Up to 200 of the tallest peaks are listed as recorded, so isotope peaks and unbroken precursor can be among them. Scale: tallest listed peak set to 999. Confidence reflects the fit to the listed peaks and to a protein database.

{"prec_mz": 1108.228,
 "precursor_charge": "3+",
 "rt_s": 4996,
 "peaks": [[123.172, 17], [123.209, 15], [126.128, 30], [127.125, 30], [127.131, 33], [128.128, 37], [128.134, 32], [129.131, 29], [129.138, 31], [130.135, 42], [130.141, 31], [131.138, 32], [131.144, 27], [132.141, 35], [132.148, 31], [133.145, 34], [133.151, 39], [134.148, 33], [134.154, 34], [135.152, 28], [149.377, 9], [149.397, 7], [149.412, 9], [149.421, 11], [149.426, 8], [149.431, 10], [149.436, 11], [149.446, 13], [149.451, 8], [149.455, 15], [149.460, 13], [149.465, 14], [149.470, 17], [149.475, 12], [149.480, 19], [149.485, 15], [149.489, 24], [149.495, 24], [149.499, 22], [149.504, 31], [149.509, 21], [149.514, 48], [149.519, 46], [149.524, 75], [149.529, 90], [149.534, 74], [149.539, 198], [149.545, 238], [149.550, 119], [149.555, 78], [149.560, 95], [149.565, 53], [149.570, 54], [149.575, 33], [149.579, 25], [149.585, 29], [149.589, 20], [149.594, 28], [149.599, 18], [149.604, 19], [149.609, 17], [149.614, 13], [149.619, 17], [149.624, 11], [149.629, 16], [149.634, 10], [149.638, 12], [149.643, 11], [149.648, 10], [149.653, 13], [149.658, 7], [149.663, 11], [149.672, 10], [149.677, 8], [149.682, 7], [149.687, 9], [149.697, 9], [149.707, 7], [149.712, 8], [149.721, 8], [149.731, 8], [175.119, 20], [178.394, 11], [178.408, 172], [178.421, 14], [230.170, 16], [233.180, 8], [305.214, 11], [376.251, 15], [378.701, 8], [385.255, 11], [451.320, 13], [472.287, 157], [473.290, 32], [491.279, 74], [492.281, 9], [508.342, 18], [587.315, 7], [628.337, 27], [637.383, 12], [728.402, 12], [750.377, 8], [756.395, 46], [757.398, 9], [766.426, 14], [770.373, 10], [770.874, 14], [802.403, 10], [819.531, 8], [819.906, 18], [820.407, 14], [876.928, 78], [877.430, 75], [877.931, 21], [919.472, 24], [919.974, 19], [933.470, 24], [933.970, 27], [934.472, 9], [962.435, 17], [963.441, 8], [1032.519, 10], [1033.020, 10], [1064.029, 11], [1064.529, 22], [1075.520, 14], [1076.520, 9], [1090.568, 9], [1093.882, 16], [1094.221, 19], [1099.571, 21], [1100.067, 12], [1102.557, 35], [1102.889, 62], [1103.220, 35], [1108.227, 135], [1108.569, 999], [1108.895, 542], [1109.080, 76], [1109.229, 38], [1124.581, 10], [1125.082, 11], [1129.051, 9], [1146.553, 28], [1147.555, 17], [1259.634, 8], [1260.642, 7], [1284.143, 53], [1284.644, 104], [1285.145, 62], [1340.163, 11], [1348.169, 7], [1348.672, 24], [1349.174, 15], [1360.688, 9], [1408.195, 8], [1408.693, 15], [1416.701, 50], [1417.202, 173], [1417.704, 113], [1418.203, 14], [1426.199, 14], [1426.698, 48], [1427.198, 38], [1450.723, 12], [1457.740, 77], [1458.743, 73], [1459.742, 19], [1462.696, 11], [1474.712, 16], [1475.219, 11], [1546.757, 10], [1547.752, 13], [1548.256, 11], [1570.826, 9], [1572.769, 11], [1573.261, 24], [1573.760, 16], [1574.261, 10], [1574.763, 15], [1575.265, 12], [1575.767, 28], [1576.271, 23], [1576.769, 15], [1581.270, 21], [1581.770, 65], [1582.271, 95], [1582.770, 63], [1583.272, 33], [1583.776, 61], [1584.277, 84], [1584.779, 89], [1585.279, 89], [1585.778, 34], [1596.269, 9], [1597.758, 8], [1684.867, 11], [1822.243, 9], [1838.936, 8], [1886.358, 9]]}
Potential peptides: {"(+304.21)-ADHQPLTEASYVNLPTIALC(+57.02)NTDSPLR plus a sodium ion in place of a proton (+21.982 Da), site not determined": "fairly high, 90%"}
Fragment annotation: 1417.202 = b23-H2O++; 472.287 = y4; 1108.227 = p+++; 1417.704 = b23-H2O++ isotope; 1284.644 = y23++ isotope; 876.928 = b13++; 1457.740 = y13; 877.430 = b13++ isotope; 491.279 = b2; 1458.743 = y13 isotope; 1285.145 = y23++ 2nd isotope; 1102.889 = p-NH3+++ isotope; 1284.143 = y23++; 1416.701 = y25++; 1426.698 = b23++ isotope; 756.395 = b4; 130.135 = reporter; 133.151 = reporter; 1427.198 = b23++ 2nd isotope; 128.128 = reporter; 1102.557 = p-NH3+++; 1103.220 = p-NH3+++ 2nd isotope; 132.141 = reporter; 133.145 = reporter; 134.154 = reporter; 127.131 = reporter; 134.148 = reporter; 128.134 = reporter; 473.290 = y4 isotope; 131.138 = reporter; 132.148 = reporter; 129.138 = reporter; 130.141 = reporter; 127.125 = reporter; 126.128 = reporter; 129.131 = reporter; 1146.553 = y10; 135.152 = reporter; 933.970 = b14++ isotope; 131.144 = reporter; 628.337 = b3; 933.470 = b14++; 877.931 = b13++ 2nd isotope; 175.119 = y1; 1459.742 = y13 2nd isotope; 819.906 = b12++; 1147.555 = y10 isotope; 962.435 = y8; 376.251 = b1; 1408.693 = y25-NH3++ isotope; 1426.199 = b23++; 1075.520 = y9; 770.874 = b11++ isotope; 1418.203 = b23-H2O++ 2nd isotope; 820.407 = b12++ isotope; 728.402 = a4; 1125.082 = b18++ isotope; 305.214 = intact tag; 385.255 = y3; 1684.867 = y15; 802.403 = y7; 1032.519 = b16++; 770.373 = b11++; 1124.581 = b18++; 1033.020 = b16++ isotope; 1360.688 = y12; 492.281 = b2 isotope; 1570.826 = y14; 934.472 = b14++ 2nd isotope; 757.398 = b4 isotope; 1076.520 = y9 isotope; 1408.195 = y25-NH3++; 378.701 = b4++; 1259.634 = y11; 963.441 = y8 isotope; 1348.169 = y24++; 587.315 = y5; 1260.642 = y11 isotope

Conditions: Biological source: Homo sapiens. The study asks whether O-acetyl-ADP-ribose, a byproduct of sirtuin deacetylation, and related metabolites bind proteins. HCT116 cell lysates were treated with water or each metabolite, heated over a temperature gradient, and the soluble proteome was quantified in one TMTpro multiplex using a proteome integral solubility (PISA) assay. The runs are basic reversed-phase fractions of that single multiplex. Experimental condition: strain: HCT116; material: cell lysate; extract: soluble fraction after 48-58 °C heat gradient; multiplexed treatments: water control, O-acetyl-ADP-ribose, ADP-ribose, nicotinamide, NAD, AMP (1 mM each). enzyme=trypsin. Data were collected with HCD fragmentation on Orbitrap Fusion Lumos.